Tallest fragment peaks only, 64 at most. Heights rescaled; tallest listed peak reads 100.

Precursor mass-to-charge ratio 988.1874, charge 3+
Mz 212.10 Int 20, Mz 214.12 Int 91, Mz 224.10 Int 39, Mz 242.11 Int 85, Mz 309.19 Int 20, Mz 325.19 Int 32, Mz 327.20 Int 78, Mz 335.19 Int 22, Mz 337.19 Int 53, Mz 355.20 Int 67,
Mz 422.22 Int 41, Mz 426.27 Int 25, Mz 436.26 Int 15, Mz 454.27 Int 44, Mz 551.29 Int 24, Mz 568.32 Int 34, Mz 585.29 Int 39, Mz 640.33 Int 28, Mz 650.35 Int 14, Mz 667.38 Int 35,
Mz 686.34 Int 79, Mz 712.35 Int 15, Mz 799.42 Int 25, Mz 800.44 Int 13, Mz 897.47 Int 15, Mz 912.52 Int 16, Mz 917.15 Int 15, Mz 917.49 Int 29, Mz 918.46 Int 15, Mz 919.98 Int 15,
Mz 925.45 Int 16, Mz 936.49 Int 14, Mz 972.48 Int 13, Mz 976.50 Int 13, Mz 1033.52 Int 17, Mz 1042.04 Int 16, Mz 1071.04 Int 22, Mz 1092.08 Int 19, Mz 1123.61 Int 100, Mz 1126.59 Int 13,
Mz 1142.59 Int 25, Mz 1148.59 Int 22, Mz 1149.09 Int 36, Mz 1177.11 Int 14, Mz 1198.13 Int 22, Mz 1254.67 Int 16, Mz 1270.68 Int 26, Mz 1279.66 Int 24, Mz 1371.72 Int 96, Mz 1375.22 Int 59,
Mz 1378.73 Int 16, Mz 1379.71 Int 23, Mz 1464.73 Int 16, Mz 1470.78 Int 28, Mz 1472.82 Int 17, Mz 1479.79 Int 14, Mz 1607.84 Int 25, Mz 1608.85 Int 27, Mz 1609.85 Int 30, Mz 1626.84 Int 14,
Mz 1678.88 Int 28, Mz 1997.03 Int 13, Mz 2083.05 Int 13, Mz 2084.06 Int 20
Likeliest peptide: no peptide assigned
Measured neutral mass: 2961.540 Da

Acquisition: Experimental condition: genotype: wild type; material: lung. Protease for the digest: trypsin. Ion dissociation was performed by HCD.